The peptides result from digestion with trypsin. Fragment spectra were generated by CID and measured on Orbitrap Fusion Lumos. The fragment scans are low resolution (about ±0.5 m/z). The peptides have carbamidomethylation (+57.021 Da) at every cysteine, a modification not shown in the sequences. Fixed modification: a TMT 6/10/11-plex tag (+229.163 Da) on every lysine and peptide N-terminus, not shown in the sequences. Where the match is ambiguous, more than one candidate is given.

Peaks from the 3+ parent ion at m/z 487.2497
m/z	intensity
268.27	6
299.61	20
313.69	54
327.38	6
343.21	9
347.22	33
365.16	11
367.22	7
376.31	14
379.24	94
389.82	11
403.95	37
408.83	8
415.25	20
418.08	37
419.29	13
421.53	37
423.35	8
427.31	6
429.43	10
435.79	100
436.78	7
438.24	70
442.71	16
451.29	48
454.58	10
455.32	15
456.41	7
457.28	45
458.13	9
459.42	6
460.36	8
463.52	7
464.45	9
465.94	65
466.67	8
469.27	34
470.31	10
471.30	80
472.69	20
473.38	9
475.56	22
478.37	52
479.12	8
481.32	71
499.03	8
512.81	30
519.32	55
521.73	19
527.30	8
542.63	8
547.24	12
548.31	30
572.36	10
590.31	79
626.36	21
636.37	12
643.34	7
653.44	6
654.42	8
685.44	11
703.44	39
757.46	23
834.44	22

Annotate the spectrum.
m/z 313.69: b3++
m/z 347.22: y3
m/z 367.22: b1
m/z 379.24: b4++
m/z 408.83: y8-H2O++
m/z 418.08: y8++ or y4
m/z 435.79: b5++
m/z 471.30: b6++
m/z 481.32: precursor-H2O+++
m/z 512.81: b7-H2O++
m/z 519.32: y5
m/z 521.73: b7++
m/z 527.30: b2
m/z 547.24: y10++
m/z 572.36: y6-H2O
m/z 590.31: y6
m/z 626.36: b3
m/z 643.34: b10++
m/z 685.44: y7-H2O
m/z 703.44: y7
m/z 757.46: b4
m/z 834.44: y8

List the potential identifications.
HCVMIATAGDR - firm

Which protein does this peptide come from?
Chaperone Ric-8A (RIC8A, Q9NPQ8), residues 257 to 267.

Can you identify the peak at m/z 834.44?
m/z: 834.44 | Ion: y8 | Description: the last 8 residues (MIATAGDR), charge 1+

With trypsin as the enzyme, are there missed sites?
Zero.